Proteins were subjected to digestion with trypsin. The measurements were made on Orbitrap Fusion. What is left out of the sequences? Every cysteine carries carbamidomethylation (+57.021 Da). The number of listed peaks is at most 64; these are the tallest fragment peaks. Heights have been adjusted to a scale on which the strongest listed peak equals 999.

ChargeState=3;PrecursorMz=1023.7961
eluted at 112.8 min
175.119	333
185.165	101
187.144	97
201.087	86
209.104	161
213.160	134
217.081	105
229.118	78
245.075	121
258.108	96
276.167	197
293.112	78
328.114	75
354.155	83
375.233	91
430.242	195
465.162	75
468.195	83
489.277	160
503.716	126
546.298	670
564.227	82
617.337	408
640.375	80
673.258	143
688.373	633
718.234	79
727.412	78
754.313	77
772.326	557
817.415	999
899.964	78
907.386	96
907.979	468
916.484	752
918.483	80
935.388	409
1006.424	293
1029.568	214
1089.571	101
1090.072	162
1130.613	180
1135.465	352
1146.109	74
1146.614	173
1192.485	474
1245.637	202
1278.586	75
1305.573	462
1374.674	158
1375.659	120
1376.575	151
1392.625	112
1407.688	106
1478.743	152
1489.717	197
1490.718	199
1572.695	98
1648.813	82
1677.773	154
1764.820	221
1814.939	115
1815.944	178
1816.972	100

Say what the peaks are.
mz,ion
175.119,y1
276.167,y2
375.233,y3
489.277,y4
546.298,y5
617.337,y6
688.373,y7
817.415,y8
916.484,y9
1029.568,y10
1130.613,y11
1245.637,y12
1374.674,y13
1489.717,y14
1677.773,y16
1764.820,y17
209.104,b2
673.258,b6
772.326,b7
935.388,b8
468.195,b8(2+)
1006.424,b9
503.716,b9(2+)
1135.465,b10
1192.485,b11
1305.573,b12
354.155,b3-H2O
754.313,b7-H2O
185.165,LV-CO internal
201.087,AE internal
213.160,LV internal
217.081,DT internal
229.118,VE internal
245.075,ED internal
258.108,AEG internal
465.162,YGED internal
1490.718,y14 M+1

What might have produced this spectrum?
HAYGEDVYAEGISGMDEDTLVEAAGNVTR
How sure: 99%
Lower-ranked matches: none close